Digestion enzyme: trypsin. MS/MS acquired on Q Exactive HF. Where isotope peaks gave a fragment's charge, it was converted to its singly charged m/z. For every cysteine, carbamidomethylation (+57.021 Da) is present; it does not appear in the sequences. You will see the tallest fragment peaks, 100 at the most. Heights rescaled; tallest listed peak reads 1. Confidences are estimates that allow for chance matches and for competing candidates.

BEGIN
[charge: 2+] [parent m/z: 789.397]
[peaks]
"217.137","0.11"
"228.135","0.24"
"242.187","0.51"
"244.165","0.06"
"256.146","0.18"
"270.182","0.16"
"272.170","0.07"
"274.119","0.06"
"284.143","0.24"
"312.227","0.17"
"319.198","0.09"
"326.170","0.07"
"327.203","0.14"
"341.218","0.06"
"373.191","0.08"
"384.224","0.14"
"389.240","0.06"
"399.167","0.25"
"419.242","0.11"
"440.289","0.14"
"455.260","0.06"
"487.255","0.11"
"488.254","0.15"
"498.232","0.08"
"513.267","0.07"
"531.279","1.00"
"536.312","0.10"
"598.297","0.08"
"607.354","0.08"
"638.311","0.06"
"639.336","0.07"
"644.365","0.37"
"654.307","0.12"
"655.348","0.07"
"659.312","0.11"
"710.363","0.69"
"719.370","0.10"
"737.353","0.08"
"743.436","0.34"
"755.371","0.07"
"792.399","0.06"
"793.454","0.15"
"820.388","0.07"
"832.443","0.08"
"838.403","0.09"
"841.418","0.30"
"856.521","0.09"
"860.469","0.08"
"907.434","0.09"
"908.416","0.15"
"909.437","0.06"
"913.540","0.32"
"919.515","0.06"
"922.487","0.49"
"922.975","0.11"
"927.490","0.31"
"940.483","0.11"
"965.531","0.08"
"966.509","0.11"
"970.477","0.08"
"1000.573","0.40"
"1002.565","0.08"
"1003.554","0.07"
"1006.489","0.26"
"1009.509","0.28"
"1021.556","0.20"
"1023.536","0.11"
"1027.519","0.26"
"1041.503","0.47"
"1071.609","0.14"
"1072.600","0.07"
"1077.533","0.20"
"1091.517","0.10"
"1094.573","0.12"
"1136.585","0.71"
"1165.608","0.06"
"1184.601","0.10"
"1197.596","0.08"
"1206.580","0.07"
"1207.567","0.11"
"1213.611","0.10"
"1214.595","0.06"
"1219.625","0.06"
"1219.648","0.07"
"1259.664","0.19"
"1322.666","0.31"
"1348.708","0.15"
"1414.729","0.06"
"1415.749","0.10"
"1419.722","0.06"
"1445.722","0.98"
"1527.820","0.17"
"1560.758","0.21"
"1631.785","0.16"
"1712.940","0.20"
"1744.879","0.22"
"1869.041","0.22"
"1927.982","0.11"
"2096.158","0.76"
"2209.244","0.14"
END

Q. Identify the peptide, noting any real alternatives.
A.
#1 ASPWDVESVAFLEK	0.99

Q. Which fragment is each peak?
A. 389.240 -> y3; 536.312 -> y4; 607.354 -> y5; 793.454 -> y7; 922.487 -> y8; 1021.556 -> y9; 1136.585 -> y10; 1322.666 -> y11; 1419.722 -> y12; 710.363 -> y12(2+); 1003.554 -> y9-H2O; 228.135 -> a3

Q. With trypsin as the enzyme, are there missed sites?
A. Missed sites: 0.

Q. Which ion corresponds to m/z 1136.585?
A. The ion at m/z 1136.585 is y10, corresponding to the last 10 residues (DVESVAFLEK), charge 1+.

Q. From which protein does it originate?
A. N,N'-diacetyllegionaminic acid synthase (legI, A0ABY3Z0E1), residues 112 to 125.